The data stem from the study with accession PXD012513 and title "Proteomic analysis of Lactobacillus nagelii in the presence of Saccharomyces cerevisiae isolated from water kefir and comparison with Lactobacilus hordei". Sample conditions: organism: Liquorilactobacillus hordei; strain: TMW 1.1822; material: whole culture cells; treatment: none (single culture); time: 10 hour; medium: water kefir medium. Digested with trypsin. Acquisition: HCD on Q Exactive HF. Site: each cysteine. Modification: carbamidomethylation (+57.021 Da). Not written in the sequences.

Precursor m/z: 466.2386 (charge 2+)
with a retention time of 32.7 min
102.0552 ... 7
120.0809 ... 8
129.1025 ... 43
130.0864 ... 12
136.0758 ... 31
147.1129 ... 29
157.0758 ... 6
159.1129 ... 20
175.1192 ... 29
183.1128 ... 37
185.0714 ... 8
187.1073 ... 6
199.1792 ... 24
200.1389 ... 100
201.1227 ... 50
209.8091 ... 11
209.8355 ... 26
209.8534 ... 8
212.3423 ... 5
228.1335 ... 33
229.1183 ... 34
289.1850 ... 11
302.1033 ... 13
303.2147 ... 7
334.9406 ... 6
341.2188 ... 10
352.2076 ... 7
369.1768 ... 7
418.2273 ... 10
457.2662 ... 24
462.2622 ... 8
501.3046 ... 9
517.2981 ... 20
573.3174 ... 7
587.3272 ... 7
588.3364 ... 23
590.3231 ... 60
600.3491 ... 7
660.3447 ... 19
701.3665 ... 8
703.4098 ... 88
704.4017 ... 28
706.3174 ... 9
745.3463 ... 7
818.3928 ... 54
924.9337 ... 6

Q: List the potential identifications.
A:
1. LDDAVEAAK 99%

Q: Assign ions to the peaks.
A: [(147.11, "y1+ +K"), (289.19, "y3+ +AA"), (418.23, "y4+ +E"), (517.30, "y5+ +V"), (588.34, "y6+ +A"), (818.39, "y8+ +DD"), (229.12, "b2+ +LD"), (129.10, "y1-H2O+"), (130.09, "y1-NH3+"), (200.14, "y2-H2O+"), (201.12, "a2+"), (102.06, "immonium E")]